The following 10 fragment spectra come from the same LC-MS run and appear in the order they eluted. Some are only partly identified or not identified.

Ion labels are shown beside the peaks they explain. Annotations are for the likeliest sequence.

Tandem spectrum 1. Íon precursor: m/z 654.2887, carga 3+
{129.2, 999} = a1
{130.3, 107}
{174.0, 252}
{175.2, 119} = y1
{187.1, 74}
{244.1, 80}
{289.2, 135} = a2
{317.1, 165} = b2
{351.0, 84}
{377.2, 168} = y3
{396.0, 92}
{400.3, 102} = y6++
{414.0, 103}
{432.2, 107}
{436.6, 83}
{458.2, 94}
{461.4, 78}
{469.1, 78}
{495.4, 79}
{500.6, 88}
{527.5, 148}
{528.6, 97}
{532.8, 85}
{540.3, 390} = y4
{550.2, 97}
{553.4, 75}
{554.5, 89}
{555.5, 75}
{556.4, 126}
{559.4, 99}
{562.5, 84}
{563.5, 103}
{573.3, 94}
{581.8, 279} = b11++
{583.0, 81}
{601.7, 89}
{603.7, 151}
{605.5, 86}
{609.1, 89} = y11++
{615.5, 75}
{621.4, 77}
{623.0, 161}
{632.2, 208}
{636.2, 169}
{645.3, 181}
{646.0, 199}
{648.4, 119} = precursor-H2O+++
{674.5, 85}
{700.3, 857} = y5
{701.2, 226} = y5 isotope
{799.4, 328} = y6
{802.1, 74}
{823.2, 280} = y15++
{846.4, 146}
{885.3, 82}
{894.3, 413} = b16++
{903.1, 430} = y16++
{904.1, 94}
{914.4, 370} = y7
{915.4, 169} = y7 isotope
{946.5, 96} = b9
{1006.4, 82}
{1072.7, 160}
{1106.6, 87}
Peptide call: (+57.02)-VC(+57.02)GKDQGSGTDVC(+57.02)YTTR
How sure: medium, 65%

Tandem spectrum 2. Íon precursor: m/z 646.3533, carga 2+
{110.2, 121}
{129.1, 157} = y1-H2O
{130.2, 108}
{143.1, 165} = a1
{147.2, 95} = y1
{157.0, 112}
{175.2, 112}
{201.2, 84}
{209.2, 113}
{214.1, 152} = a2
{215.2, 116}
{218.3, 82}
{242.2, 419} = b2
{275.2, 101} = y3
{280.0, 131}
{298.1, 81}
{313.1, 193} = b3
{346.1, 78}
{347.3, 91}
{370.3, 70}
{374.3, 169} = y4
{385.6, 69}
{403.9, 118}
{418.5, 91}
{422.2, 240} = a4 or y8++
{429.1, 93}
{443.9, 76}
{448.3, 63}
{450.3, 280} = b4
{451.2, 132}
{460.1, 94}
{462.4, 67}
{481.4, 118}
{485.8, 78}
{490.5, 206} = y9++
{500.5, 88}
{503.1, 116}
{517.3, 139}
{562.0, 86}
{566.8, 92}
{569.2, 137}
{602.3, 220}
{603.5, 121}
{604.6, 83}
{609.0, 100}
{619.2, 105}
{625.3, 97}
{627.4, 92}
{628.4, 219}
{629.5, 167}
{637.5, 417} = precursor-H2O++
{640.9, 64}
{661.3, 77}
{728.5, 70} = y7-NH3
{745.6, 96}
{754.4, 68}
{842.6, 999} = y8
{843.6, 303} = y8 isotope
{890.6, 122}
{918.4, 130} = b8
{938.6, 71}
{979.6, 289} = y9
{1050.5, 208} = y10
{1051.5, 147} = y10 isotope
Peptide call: (+57.02)-LAAHPIEEVGAK
How sure: medium, 70%

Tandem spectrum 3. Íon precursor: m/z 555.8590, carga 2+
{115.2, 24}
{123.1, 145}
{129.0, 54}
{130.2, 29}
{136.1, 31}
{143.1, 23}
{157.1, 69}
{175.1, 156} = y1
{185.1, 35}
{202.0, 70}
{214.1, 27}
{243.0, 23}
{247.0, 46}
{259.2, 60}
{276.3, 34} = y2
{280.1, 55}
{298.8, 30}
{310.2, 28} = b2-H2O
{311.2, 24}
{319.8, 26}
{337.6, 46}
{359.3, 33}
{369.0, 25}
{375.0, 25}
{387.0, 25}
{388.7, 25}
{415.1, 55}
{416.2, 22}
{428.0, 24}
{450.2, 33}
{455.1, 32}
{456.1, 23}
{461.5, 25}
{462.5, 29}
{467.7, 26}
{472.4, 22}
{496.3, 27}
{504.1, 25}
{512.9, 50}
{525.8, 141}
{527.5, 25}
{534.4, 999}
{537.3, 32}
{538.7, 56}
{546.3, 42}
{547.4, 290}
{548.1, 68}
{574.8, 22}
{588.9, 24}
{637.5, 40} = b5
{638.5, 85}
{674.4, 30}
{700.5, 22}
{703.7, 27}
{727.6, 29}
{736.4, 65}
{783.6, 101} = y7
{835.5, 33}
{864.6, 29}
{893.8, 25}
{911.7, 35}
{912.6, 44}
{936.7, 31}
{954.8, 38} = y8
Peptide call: RK(+43.01)PLVVVTR
How sure: low, 60%
Also possible: (+43.01)-RKPLVVVTR (very low, 30%)
The peaks do not settle the modification site.
Protein: D-glycerate dehydrogenase (BK022_06510, A0A1S1P7U0)

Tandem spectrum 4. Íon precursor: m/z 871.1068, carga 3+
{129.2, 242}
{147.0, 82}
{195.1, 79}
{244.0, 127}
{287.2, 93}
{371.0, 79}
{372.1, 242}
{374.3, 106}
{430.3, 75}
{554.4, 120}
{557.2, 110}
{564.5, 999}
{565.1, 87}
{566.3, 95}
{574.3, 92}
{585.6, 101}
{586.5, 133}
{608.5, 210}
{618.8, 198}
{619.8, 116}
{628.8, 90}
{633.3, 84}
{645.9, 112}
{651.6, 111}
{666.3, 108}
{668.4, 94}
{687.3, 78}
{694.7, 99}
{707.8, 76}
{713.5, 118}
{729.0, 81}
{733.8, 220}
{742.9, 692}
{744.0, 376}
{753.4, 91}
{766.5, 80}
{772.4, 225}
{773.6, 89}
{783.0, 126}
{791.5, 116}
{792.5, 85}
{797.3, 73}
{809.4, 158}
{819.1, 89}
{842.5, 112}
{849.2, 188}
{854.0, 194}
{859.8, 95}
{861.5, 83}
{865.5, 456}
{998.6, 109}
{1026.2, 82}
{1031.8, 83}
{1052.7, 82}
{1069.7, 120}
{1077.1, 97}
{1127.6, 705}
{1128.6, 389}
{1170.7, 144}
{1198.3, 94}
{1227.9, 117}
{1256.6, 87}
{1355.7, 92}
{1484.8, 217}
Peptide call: no reliable match

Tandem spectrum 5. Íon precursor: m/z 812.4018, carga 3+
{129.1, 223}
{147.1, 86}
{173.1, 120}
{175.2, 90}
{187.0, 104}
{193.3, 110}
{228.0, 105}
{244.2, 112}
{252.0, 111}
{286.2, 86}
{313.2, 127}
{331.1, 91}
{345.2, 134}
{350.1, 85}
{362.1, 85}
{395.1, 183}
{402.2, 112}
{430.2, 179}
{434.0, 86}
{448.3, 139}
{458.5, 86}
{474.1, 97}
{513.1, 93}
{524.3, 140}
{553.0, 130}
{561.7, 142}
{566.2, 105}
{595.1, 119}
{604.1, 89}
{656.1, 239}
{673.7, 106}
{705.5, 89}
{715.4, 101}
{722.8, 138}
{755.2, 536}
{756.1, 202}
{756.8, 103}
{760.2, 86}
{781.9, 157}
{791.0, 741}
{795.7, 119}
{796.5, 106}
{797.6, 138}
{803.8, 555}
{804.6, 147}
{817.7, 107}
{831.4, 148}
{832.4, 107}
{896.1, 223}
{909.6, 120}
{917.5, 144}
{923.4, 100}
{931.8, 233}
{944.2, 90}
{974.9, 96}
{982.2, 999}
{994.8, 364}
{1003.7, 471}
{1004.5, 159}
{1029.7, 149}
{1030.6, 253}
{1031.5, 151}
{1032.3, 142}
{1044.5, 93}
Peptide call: no reliable match

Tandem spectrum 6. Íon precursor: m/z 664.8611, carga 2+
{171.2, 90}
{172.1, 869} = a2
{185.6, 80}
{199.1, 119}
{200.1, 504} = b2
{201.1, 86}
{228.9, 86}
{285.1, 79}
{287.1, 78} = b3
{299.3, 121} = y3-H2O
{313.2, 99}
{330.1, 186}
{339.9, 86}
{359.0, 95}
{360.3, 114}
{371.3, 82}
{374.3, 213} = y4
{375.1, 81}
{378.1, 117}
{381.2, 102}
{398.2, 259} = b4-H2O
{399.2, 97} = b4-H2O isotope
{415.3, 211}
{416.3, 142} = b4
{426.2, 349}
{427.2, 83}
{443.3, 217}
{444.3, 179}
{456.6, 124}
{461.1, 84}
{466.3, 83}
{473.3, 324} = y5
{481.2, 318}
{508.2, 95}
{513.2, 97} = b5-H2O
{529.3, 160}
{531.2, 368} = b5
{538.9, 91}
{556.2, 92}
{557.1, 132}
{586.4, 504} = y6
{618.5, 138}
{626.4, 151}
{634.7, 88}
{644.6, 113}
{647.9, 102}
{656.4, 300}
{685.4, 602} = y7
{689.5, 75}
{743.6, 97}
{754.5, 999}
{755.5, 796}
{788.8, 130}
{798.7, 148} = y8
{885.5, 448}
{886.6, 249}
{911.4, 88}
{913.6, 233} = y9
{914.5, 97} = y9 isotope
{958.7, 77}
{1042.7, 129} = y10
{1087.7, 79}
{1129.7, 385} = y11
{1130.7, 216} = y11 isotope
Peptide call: (+57.02)-AASEDIVIVGAAR
How sure: medium, 70%

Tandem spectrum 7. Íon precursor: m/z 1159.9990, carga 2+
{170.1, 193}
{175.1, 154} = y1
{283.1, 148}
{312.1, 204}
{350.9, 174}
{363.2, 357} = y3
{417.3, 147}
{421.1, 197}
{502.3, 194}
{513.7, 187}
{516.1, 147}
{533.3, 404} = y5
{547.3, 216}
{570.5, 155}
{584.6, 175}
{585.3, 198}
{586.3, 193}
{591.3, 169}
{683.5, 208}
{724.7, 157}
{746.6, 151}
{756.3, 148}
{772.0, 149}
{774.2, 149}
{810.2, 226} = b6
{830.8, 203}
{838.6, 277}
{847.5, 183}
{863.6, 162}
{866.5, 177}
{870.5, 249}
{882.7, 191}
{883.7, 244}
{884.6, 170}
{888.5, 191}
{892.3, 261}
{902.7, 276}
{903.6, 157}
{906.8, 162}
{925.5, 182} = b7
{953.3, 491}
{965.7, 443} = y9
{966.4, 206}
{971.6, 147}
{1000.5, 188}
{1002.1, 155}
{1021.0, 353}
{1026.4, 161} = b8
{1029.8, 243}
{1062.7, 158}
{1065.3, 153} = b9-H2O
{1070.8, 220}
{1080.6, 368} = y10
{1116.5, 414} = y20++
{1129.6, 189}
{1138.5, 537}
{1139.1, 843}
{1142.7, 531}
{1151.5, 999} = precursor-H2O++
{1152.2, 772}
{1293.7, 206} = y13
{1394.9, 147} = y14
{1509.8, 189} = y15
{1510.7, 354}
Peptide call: SMQEYK(+43.01)DTGGVDEGMDGISTR
How sure: very low, 25%
Also possible: (+43.01)-SMQEYKDTGGVDEGMDGISTR (very low, 15%)
The peaks do not settle the modification site.

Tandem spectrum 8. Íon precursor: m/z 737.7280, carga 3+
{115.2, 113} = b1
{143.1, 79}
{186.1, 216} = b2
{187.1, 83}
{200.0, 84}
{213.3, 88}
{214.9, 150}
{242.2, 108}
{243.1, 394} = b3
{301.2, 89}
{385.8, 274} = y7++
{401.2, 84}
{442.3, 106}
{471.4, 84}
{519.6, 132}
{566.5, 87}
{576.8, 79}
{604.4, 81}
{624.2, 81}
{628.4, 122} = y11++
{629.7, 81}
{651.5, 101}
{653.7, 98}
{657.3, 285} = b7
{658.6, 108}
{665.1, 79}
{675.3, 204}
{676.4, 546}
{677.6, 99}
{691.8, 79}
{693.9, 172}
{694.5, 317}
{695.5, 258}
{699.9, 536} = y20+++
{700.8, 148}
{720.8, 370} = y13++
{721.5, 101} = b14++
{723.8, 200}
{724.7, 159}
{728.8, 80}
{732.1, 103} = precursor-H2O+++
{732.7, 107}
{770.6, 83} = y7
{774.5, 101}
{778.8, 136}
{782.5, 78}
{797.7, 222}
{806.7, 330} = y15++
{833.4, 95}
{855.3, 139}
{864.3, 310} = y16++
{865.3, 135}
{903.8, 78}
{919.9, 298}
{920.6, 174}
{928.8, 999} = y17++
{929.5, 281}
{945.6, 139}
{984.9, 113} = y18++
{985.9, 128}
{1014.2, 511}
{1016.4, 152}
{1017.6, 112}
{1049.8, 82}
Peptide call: (+43.01)-AAGLEDGDALKLEDGRLVAVR
How sure: fairly high, 85%
Explained intensity: 38% | Bonds covered: 10 of 20 | Protein: Urease accessory protein UreE (ureE, A0A1S1P7K5)

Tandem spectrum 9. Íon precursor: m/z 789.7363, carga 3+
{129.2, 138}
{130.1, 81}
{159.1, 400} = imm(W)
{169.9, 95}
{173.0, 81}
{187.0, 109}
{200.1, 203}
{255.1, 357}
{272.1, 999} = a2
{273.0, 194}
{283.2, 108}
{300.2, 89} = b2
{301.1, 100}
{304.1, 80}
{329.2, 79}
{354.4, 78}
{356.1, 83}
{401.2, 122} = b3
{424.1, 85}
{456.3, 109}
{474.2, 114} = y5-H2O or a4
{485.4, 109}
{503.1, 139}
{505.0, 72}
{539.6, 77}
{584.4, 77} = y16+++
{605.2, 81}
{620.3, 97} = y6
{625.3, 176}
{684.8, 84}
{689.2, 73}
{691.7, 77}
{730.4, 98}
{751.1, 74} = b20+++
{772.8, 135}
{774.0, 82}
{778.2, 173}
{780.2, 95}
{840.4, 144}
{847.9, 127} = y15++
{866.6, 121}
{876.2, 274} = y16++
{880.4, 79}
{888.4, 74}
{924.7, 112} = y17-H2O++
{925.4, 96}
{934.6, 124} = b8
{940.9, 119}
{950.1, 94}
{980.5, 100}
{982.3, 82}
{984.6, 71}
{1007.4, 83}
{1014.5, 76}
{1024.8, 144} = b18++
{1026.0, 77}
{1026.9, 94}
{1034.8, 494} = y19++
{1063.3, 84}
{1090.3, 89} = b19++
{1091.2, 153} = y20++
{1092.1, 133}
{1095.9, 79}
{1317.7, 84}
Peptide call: WLTTN(+0.98)GFLDKVDENLKTAMAV
How sure: medium, 80%
Also possible: WLTTNGFLDKVDEN(+0.98)LKTAMAV (very low, 5%)
The peaks do not settle the modification site.
Protein: Isocitrate dehydrogenase [NADP] (icd, A0A1S1P833)

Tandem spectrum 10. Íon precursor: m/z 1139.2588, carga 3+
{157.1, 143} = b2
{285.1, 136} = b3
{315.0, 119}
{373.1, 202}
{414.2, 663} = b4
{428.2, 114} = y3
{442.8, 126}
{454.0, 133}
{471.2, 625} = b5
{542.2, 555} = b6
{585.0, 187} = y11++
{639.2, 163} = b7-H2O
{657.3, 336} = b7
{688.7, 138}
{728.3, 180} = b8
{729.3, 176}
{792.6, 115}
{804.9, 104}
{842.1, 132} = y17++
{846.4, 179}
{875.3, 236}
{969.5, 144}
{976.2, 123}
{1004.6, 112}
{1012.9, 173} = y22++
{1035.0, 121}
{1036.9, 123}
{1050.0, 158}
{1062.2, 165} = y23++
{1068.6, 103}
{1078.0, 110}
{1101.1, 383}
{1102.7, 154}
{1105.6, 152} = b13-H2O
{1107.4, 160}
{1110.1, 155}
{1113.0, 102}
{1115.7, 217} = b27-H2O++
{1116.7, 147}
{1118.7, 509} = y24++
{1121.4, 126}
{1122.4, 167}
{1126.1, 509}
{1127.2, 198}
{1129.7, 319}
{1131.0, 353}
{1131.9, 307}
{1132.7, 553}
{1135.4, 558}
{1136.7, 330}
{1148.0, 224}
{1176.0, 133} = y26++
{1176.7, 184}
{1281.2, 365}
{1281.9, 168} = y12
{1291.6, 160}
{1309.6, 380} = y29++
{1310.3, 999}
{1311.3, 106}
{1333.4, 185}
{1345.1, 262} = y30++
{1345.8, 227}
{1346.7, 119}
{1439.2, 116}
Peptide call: (+27.99)-GAQEGADAAGPIGGIVGGAVGAATGTIGGILGVEDRPR
How sure: low, 40%

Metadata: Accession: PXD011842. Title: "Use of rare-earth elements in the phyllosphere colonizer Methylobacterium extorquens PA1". Material from Methylorubrum extorquens PA1 was analysed. Conditions of this sample: strain: PA1; material: bacterial cells. Digestion: trypsin. Acquired on Orbitrap Fusion with HCD. MS2 resolution: low (0.5 m/z tolerance).